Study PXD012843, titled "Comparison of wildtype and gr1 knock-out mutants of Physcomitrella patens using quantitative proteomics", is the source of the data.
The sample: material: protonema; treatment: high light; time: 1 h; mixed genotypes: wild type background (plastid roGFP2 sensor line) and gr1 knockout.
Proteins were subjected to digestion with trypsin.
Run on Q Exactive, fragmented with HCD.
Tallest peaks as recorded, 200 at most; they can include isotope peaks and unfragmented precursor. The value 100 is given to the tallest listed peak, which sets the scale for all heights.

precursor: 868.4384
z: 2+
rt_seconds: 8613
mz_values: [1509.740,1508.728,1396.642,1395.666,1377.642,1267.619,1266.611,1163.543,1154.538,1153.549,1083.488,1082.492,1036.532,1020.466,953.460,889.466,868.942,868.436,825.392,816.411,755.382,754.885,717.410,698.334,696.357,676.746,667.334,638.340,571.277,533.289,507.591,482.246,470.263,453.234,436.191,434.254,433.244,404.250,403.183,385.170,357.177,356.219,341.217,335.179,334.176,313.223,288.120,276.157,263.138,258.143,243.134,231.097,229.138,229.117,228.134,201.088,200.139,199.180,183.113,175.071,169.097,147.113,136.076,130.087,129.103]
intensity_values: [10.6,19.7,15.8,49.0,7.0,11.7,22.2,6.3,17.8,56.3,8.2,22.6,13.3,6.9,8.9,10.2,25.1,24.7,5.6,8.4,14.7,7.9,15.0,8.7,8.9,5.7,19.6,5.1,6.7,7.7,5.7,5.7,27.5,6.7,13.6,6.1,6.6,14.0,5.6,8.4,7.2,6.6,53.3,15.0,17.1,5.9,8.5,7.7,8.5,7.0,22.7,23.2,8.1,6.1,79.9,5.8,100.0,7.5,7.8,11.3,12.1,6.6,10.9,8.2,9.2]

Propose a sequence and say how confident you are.
NLIEIAEQEYEKEK 0.99

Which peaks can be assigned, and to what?
200.139 a2, 228.134 b2, 1153.549 y9, 341.217 b3, 1395.666 y11, 470.263 b4, 868.942 precursor++ M+1, 868.436 precursor++, 243.134 internal IE, 1082.492 y8, 1266.611 y10, 1508.728 y12, 404.250 y3, 1267.619 y10 M+1, 136.076 Y immonium, 1509.740 y12 M+1, 129.103 y1-H2O, 953.460 y7, 696.357 y5, 698.334 y11++, 1083.488 y8 M+1, 130.087 y1-NH3, 229.138 b2 M+1, 754.885 y12++, 276.157 y2, 533.289 y4, 1377.642 y11-H2O, 258.143 y2-H2O, 453.234 b4-NH3, 356.219 internal LIE, 147.113 y1, 313.223 a3, 201.088 internal AE, 825.392 y6
Likely co-fragmented peptide: SSLDPAEFGDPTSAITK (2+), giving 175.071 b2, 403.183 b4, 717.410 y7, 889.466 y9, 1036.532 y10